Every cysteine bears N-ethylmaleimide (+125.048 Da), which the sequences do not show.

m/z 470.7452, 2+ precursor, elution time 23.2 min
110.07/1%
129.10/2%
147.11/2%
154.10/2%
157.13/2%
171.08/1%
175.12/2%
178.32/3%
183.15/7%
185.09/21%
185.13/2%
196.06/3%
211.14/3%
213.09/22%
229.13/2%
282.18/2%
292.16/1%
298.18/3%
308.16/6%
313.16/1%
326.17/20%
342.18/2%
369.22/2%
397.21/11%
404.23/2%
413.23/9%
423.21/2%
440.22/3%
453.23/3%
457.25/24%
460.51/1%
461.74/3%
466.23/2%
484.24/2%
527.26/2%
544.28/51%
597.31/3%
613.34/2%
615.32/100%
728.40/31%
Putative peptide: DPIASPNAR
Posterior probability: 0.99
Chemical formula: C39H65N13O14 | Monoisotopic mass: 939.4774 Da | Precursor error: -1.6 ppm | Intensity explained: 93% | Bonds covered: 6 of 8 | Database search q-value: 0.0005 | Residues the ladder does not order: P6-A8
Fragment assignments: y6 615.32, y5 544.28, y7 728.40, y4 457.25, b2 213.09, a2 185.09, b3 326.17, b4 397.21, y8++ 413.23, int. PI-CO 183.15, y6++ 308.16, y4-NH3 440.22, parent-H2O++ 461.74, int. PI 211.14, y6-H2O 597.31, a3 298.18, int. PIA 282.18, b5-H2O 466.23, int. IA 185.13, y1 175.12, b5 484.24, y8-H2O++ 404.23, a4 369.22, int. IA-CO 157.13, y4++ 229.13, y5-NH3 527.26

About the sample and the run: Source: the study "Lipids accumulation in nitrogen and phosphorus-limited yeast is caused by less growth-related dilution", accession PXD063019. Species in the dataset: Yarrowia lipolytica and Rhodotorula toruloides. Experimental condition: strain: IFO0880; material: cells; method: label-free data-dependent acquisition, Orbitrap Fusion Lumos. Protease: trypsin. Fragmentation was done with HCD.